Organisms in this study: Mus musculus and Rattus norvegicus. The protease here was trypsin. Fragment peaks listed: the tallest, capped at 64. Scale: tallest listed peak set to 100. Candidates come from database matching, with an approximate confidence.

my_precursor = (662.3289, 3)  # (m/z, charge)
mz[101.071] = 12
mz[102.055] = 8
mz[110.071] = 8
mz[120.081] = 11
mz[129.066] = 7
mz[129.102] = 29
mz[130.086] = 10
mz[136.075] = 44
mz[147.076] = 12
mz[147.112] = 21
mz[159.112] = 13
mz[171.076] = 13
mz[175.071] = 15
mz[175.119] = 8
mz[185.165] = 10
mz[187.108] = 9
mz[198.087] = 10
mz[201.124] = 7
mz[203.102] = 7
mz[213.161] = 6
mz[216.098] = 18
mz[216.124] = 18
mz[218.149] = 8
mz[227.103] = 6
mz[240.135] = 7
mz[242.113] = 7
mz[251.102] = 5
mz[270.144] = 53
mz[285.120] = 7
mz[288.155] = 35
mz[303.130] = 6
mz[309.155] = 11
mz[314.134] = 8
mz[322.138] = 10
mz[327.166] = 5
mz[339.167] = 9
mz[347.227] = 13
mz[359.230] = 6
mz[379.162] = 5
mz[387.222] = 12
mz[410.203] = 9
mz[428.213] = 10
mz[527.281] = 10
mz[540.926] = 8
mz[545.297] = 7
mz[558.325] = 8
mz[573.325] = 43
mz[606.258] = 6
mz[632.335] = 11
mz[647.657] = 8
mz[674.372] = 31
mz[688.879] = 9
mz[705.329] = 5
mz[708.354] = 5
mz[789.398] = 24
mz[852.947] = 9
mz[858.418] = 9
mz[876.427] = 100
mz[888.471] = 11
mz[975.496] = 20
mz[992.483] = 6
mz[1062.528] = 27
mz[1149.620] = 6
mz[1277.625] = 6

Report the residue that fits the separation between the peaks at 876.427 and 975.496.
A difference of 99.069 is observed; it matches valine (V), residue mass 99.068.

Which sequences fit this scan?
{"SSLVSAYSQSVSDTPESIK": 0.99}

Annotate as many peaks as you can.
| m/z | ion |
|---|---|
| 101.071 | immonium Q |
| 102.055 | immonium E |
| 129.102 | y1-H2O |
| 130.086 | y1-NH3 |
| 136.075 | immonium Y |
| 147.076 | a2 |
| 147.112 | y1 |
| 159.112 | VS-CO internal |
| 175.071 | b2 |
| 185.165 | LV-CO internal |
| 187.108 | VS internal |
| 198.087 | SQ-H2O internal |
| 201.124 | SL internal |
| 213.161 | LV internal |
| 216.098 | SQ internal |
| 227.103 | PE internal |
| 251.102 | YS internal |
| 270.144 | b3-H2O |
| 285.120 | SQS-H2O internal |
| 288.155 | b3 |
| 303.130 | SQS internal |
| 314.134 | DTP internal |
| 322.138 | SAY internal |
| 347.227 | y3 |
| 359.230 | a4 |
| 379.162 | YSQ internal |
| 387.222 | b4 |
| 527.281 | b6-H2O |
| 545.297 | b6 |
| 573.325 | y5 |
| 674.372 | y6 |
| 708.354 | b7 |
| 789.398 | y7 |
| 858.418 | y8-H2O |
| 876.427 | y8 |
| 975.496 | y9 |
| 1062.528 | y10 |
| 1277.625 | y12 |

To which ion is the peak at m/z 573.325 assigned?
The peak at m/z 573.325 is assigned to y5, which represents the last 5 residues (PESIK), charge 1+.

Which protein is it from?
Double zinc ribbon and ankyrin repeat-containing protein 1 (Dzank1, Q8C008, Mus musculus), residues 593 to 611.